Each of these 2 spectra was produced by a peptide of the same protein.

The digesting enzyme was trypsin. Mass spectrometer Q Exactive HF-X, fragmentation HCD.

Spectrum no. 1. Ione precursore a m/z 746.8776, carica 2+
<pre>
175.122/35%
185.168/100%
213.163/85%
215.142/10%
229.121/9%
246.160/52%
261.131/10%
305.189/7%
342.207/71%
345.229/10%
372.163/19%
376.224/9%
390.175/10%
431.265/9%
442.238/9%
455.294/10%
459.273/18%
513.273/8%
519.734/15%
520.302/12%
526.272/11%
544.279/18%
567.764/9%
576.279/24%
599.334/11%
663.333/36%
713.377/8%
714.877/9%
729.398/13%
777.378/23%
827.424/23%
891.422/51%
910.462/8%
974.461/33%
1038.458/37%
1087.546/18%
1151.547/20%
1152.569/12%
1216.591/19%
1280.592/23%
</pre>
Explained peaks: y1 at 175.122, y2 at 246.160, y3 at 345.229, y4 at 459.273, y6 at 663.333, y7 at 777.378, y8 at 891.422, y9 at 1038.458, y9²⁺ at 519.734, y10 at 1151.547, y10²⁺ at 576.279, y11 at 1280.592, b2 at 213.163, b3 at 342.207, b4 at 455.294, y6-CH4SO at 599.334, y7-CH4SO at 713.377, y8-CH4SO at 827.424, y9-CH4SO at 974.461, y10-CH4SO at 1087.546, y10-CH4SO²⁺ at 544.279, y10-NH3²⁺ at 567.764, y11-CH4SO at 1216.591, a2 at 185.168, precursor-CH4SO²⁺ at 714.877, internal VE at 229.121, internal LM(+15.99) at 261.131, internal ELM(+15.99)-H2O at 372.163, internal ELM(+15.99) at 390.175
First choice: LVELM(+15.99)NNGM(+15.99)NVAR - very high

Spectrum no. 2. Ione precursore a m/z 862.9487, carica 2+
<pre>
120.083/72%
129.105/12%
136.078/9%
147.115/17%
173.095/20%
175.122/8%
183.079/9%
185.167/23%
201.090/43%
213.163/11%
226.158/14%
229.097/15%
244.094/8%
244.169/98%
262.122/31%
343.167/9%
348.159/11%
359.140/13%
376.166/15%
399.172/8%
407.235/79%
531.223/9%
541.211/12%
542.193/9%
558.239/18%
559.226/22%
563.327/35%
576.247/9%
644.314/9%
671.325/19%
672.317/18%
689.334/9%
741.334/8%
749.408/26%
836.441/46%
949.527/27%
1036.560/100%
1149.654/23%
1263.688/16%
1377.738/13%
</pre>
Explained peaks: y1 at 147.115, y2 at 244.169, y3 at 407.235, y5 at 563.327, y6 at 749.408, y7 at 836.441, y8 at 949.527, y9 at 1036.560, y10 at 1149.654, y11 at 1263.688, y12 at 1377.738, b2 at 201.090, b3 at 348.159, b5 at 576.247, b6 at 689.334, y1-H2O at 129.105, y2-H2O at 226.158, b2-H2O at 183.079, b5-H2O at 558.239, b5-NH3 at 559.226, b6-H2O at 671.325, a2 at 173.095, internal NN at 229.097, internal FN at 262.122, internal FNN at 376.166, imm(F) at 120.083, imm(Y) at 136.078
First choice: EAFNNLSLSWGVYPK - very high

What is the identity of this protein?
Pyruvate kinase (pyk, A0A1D2LXA8, Brochothrix thermosphacta).

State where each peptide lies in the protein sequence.
LVELMNNGMNVAR (20-32), EAFNNLSLSWGVYPK (406-420).

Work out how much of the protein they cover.
6% (28 of 474 residues).